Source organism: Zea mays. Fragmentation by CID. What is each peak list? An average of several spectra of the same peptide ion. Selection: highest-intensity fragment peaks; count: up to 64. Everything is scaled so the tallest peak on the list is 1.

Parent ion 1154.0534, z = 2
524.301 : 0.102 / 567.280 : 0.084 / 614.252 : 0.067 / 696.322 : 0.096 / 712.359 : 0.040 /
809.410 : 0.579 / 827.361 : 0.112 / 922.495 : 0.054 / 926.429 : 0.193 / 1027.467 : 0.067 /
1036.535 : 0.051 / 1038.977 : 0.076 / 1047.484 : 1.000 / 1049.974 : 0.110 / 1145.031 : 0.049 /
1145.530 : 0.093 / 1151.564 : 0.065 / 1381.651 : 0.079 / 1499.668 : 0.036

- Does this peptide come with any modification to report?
  Modifications to report: none.

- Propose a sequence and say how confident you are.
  {"NVPAGQEMVTEDNLPGMTYLK": 0.99}

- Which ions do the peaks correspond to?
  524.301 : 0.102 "y_4" / 567.280 : 0.084 "b_6" / 614.252 : 0.067 "internal-PAGQEM" / 696.322 : 0.096 "b_7" / 712.359 : 0.040 "y_6" /
809.410 : 0.579 "y_7" / 827.361 : 0.112 "b_8" / 922.495 : 0.054 "y_8" / 926.429 : 0.193 "b_9" / 1027.467 : 0.067 "b_10" /
1036.535 : 0.051 "y_9" / 1038.977 : 0.076 "y_19-NH3^2+" / 1047.484 : 1.000 "y_19^2+" / 1049.974 : 0.110 "?" / 1145.031 : 0.049 "precursor-H2O^2+" /
1145.530 : 0.093 "precursor-NH3^2+" / 1151.564 : 0.065 "y_10" / 1381.651 : 0.079 "y_12" / 1499.668 : 0.036 "?"